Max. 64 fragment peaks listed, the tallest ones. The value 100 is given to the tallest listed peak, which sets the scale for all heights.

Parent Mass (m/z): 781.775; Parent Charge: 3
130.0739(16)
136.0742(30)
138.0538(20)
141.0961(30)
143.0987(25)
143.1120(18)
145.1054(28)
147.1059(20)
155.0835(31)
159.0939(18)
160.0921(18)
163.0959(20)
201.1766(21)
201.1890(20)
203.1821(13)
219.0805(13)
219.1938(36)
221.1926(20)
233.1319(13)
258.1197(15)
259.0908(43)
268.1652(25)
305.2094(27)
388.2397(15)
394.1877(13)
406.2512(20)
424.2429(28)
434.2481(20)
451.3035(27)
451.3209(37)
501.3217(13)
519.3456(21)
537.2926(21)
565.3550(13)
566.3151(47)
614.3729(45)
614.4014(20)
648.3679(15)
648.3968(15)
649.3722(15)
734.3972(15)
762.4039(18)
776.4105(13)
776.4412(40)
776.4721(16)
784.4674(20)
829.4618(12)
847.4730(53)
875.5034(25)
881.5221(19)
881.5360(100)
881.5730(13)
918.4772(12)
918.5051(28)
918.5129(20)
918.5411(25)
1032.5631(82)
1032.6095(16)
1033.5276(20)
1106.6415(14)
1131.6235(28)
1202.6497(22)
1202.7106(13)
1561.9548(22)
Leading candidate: (+304.21)-TLEQAANVAM(+15.99)LPGIYK(+304.21) (prob. 99%)
Chemical formula: C91[13C]14H175N25[15N]2O30S | Cleavages seen: 13 of 15 | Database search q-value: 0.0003 | Order taken from the database: M10-L11, G13-I14
Peaks accounted for:
881.5360: y5
1032.5631: b7
847.4730: b5
614.3729: y2
776.4412: b4
451.3209: y1
136.0742: imm. Y
1131.6235: b8
305.2094: whole tag
268.1652: internal-LPG
1202.6497: b9
519.3456: b2
406.2512: b1
784.4674: y4
918.5129: b6
648.3968: b3
501.3217: b2-H2O
829.4618: b5-H2O

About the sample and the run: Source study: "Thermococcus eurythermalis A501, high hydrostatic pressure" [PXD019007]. The sample material stems from Thermococcus eurythermalis. The sample: strain: A501; material: cells; medium: Thermococcales rich medium; genome: CP008887-CP008888. The enzyme used for digestion was trypsin. Spectrometer: TripleTOF 5600.